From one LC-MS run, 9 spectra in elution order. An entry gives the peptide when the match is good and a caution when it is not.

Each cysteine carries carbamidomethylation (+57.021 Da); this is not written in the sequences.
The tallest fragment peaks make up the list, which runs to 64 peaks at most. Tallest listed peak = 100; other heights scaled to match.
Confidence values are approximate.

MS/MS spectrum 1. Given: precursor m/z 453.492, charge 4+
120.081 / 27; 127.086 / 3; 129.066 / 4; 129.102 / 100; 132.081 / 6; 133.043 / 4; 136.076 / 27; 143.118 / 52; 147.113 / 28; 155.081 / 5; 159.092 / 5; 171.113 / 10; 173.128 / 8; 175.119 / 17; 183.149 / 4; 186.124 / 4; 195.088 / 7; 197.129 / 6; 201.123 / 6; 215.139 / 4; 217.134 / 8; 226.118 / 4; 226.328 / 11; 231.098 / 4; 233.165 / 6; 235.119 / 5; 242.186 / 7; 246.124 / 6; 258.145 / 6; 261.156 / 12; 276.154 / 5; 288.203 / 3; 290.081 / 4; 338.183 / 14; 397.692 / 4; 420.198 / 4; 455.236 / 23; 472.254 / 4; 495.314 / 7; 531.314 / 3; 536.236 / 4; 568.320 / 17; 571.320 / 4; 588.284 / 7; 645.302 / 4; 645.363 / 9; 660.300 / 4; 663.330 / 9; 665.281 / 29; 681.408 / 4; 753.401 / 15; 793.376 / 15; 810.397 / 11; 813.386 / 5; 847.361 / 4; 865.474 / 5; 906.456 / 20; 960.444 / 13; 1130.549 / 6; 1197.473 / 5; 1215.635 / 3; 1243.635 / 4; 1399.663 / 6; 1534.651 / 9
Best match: GILKKGDECELLGHNK
Conf.: high
Interpreted peaks: 129.102 = y1-H2O+, 133.043 = C(cam) immonium, 143.118 = a2+, 147.113 = y1+, 171.113 = b2+, 261.156 = y2+, 455.236 = y4+, 568.320 = y5+, 681.408 = y6+, 1130.549 = b10+, 1215.635 = a11+, 1243.635 = b11+, 1399.663 = y12+

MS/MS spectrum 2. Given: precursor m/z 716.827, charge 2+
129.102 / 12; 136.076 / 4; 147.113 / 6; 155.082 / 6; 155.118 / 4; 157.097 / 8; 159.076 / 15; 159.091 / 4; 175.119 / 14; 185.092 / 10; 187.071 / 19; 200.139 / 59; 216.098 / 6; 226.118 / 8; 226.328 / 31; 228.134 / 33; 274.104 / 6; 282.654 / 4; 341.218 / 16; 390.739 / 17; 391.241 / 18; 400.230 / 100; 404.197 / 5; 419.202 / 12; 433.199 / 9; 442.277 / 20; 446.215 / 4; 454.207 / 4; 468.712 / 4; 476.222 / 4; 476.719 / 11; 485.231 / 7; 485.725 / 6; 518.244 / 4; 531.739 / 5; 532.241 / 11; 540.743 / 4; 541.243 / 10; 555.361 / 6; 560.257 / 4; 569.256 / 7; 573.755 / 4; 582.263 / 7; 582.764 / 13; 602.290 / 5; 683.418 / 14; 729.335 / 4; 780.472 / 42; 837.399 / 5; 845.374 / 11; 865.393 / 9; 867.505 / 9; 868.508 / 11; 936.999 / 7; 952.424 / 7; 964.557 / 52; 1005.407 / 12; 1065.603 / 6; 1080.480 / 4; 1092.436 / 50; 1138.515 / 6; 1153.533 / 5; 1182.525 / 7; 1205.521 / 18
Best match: NLLSCENSDPGAR
Conf.: very high
Interpreted peaks: 175.119 = y1+, 200.139 = a2+, 226.118 = PGA internal, 228.134 = b2+, 341.218 = b3+, 400.230 = y4+, 602.290 = y6+, 845.374 = y8+, 1005.407 = y9+, 1092.436 = y10+, 1205.521 = y11+

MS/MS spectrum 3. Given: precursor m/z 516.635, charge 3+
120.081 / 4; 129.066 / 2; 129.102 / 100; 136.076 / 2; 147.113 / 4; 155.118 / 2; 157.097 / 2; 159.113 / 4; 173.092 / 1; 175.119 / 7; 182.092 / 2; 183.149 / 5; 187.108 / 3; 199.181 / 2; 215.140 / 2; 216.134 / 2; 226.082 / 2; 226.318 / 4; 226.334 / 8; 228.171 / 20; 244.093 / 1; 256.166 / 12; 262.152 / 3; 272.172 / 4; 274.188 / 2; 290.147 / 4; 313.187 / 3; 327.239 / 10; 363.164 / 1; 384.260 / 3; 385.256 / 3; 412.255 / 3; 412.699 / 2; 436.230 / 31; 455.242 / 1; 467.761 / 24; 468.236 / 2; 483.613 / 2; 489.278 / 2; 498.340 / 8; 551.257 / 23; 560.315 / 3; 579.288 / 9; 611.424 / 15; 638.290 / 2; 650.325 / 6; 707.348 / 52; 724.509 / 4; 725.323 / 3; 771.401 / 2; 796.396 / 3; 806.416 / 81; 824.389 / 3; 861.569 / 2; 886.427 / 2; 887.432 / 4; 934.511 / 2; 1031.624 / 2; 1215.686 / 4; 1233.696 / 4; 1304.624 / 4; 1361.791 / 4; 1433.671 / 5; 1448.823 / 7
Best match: VSKEQDHIIIIPR
Conf.: high
Interpreted peaks: 159.113 = a2+, 175.119 = y1+, 187.108 = b2+, 272.172 = y2+, 385.256 = y3+, 412.699 = b7++, 483.613 = y12+++, 498.340 = y4+, 611.424 = y5+, 724.509 = y6+, 796.396 = a7+, 824.389 = b7+, 861.569 = y7+, 1215.686 = y10-H2O+, 1233.696 = y10+, 1361.791 = y11+, 1448.823 = y12+

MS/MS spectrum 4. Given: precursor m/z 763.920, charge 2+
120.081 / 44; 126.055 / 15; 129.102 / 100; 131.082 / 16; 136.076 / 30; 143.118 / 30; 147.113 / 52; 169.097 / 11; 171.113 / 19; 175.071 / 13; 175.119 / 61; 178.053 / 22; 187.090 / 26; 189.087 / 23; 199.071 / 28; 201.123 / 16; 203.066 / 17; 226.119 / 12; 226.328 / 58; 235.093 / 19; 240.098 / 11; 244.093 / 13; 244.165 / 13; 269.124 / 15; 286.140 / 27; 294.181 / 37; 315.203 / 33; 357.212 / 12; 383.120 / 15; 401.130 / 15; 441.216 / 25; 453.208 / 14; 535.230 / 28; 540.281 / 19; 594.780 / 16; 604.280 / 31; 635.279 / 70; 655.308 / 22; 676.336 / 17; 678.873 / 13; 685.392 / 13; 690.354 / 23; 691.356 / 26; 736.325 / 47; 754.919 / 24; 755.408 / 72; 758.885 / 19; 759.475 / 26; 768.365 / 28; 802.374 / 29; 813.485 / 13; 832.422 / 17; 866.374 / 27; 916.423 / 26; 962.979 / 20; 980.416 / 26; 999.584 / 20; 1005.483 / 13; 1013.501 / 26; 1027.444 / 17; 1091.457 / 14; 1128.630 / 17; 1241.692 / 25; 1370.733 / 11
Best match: AVDLESVKEQLPAK
Conf.: high
Interpreted peaks: 129.102 = y1-H2O+, 143.118 = a2+, 147.113 = y1+, 171.113 = b2+, 201.123 = y2-NH3+, 286.140 = b3+, 315.203 = y3+, 357.212 = VKE internal, 678.873 = y12++, 685.392 = y6+, 754.919 = precursor-H2O++, 755.408 = precursor-NH3++, 813.485 = y7+, 999.584 = y9+, 1128.630 = y10+

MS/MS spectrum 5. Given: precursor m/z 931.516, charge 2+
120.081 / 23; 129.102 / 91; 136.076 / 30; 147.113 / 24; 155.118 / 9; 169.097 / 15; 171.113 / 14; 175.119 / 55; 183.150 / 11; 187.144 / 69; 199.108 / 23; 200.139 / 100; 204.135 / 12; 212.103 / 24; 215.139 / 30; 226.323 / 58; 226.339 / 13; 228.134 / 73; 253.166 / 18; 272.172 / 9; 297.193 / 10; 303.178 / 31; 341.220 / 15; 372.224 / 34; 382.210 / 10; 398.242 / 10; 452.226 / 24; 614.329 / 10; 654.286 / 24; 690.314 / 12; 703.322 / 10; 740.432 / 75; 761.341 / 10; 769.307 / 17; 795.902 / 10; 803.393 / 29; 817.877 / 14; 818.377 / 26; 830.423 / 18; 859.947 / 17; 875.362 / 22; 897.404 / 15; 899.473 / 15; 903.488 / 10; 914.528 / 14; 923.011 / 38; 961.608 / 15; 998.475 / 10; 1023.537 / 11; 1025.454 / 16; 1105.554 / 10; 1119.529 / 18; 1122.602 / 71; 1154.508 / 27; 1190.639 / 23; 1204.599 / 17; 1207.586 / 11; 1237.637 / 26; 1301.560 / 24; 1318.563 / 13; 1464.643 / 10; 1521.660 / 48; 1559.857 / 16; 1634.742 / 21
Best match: LRELLDVGNIGHLEQR
Conf.: high
Interpreted peaks: 175.119 = y1+, 253.166 = b2-NH3+, 303.178 = y2+, 382.210 = b3-NH3+, 740.432 = b6+, 923.011 = precursor-NH3++, 1023.537 = y9+, 1122.602 = y10+, 1237.637 = y11+, 1559.857 = b14+

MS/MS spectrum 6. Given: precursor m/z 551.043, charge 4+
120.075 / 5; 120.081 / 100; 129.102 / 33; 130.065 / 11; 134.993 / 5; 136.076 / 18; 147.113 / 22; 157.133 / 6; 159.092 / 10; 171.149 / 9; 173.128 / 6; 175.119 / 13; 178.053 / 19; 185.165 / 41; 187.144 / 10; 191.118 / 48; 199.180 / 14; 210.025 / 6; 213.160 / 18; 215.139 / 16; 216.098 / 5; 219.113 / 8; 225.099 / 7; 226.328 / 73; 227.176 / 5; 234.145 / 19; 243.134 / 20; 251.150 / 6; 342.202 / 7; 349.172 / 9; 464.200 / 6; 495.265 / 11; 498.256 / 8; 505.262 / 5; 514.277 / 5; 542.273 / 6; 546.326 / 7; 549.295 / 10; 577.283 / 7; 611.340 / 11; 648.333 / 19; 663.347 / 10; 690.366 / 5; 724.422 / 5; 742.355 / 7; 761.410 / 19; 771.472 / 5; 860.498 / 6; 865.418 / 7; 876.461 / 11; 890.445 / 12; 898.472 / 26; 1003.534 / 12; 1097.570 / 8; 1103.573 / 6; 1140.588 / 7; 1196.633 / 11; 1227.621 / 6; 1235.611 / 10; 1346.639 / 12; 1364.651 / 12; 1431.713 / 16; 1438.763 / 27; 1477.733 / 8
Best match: IGPTELLIEMEDWKGDKVK
Conf.: high
Interpreted peaks: 129.102 = y1-H2O+, 147.113 = y1+, 159.092 = W immonium, 498.256 = b5+, 546.326 = y5+, 611.340 = b6+, 724.422 = b7+, 860.498 = y7+, 1235.611 = y10+, 1346.639 = y11-H2O+, 1364.651 = y11+, 1477.733 = y12+
Likely co-fragmented peptide: LVLEVAQHLGESTVR/3 at m/z 550.98, with 175.119 = y1+, 213.160 = b2+, 648.333 = y6+, 761.410 = y7+, 898.472 = y8+, 1097.570 = y10+, 1196.633 = y11+, 1438.763 = y13+

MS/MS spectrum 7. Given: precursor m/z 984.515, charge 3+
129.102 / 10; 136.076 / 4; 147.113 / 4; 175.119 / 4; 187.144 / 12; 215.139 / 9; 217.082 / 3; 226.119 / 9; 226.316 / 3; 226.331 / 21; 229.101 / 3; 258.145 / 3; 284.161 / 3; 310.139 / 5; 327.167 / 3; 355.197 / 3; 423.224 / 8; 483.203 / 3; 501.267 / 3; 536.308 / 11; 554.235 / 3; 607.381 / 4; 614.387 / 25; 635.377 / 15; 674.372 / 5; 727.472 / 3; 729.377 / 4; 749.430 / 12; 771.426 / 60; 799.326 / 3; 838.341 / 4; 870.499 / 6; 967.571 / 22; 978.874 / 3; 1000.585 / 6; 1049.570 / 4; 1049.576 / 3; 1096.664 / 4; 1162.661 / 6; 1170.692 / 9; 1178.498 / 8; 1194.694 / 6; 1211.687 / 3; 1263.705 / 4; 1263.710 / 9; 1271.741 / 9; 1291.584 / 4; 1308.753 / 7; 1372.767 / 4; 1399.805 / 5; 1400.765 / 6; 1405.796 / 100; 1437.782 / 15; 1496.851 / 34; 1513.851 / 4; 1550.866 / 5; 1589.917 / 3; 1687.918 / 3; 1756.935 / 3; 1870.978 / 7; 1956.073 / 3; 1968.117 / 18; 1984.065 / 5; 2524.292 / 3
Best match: TLSAQGESMDSALAAIPPDLLVPPAPHPR
Conf.: high
Interpreted peaks: 175.119 = y1+, 187.144 = a2+, 215.139 = b2+, 284.161 = b3-H2O+, 310.139 = PPD internal, 355.197 = b4-H2O+, 423.224 = IPPD internal, 501.267 = b5+, 536.308 = PPDLL internal, 635.377 = PPDLLV internal, 674.372 = y6+, 771.426 = y7+, 870.499 = y8+, 1096.664 = y10+, 1178.498 = b12+, 1211.687 = y11+, 1291.584 = b13+, 1308.753 = y12+, 1405.796 = y13+, 1589.917 = y15+

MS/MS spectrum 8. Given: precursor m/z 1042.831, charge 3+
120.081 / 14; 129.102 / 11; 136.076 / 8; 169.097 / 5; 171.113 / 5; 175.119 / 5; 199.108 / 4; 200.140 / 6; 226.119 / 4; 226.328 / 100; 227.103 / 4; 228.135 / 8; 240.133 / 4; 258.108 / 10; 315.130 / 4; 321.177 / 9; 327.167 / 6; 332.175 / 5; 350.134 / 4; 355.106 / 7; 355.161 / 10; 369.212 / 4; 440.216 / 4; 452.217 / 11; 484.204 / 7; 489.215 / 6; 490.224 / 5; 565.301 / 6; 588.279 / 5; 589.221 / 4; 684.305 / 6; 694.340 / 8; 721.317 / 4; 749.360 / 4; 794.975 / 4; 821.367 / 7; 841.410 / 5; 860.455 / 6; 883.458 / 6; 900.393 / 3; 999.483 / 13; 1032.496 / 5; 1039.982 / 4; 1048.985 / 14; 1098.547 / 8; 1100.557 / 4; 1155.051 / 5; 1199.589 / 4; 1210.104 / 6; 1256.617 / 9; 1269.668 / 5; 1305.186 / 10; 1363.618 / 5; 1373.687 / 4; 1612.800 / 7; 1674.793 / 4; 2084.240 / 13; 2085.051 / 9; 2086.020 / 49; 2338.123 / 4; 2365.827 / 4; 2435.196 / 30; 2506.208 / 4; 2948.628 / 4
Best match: EQFDSLTPLPEQEGPTTGTVGTFELMSSK
Conf.: high
Interpreted peaks: 120.081 = F immonium, 129.102 = y1-H2O+, 258.108 = b2+, 315.130 = QEG internal, 321.177 = y3+, 350.134 = FDS internal, 355.161 = PEQ internal, 452.217 = y4+, 484.204 = PEQE internal, 565.301 = y5+, 589.221 = b5-H2O+, 694.340 = y6+, 821.367 = b7+, 841.410 = y7+, 999.483 = y9+, 1039.982 = y20-NH3++, 1098.547 = y10+, 1199.589 = y11+, 1256.617 = y12+, 1612.800 = y16+

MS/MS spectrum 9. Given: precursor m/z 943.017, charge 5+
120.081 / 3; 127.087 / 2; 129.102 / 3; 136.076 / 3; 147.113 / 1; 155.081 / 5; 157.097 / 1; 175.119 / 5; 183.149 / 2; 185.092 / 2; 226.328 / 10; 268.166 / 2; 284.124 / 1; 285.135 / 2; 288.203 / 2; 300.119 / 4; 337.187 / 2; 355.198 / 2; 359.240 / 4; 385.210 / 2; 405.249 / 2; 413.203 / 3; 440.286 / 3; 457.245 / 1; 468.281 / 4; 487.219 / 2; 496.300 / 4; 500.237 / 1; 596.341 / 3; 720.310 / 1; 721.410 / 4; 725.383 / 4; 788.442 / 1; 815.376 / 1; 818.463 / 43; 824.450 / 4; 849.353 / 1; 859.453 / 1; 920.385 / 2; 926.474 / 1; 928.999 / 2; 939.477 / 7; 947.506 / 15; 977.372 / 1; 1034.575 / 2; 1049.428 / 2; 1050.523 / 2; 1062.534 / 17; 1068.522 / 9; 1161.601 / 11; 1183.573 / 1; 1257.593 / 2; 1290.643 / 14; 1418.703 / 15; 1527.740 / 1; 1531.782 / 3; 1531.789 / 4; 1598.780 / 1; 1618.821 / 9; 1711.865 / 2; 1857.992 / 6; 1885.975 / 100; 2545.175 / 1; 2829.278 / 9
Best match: SPQETYDVYCYVDHLDGDVFHITAPSKFTFEEAEAECANR
Conf.: low
Interpreted peaks: 120.081 = F immonium, 136.076 = Y immonium, 157.097 = a2+, 175.119 = y1+, 185.092 = b2+, 720.310 = y6+, 849.353 = y7+, 1049.428 = y9+

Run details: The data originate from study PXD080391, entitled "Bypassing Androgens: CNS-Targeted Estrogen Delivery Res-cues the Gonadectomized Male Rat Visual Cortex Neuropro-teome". The sample was prepared from Rattus norvegicus. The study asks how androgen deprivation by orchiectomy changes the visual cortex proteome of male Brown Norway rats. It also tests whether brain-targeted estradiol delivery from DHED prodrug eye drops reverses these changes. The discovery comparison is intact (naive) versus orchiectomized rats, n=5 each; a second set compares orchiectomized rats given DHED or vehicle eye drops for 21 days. Visual cortex homogenized in 8 M urea, reduced, alkylated, trypsin digested, C18 cleanup; nanoLC on PepMap Neo C18 with Orbitrap Exploris 480, positive mode, DDA (90 min gradient) and DIA (60 min, variable 8 m/z windows). The sample: strain: Brown Norway; material: visual cortex; treatment: orchiectomy. Protein cleavage by trypsin. Instrument = Orbitrap Exploris 480.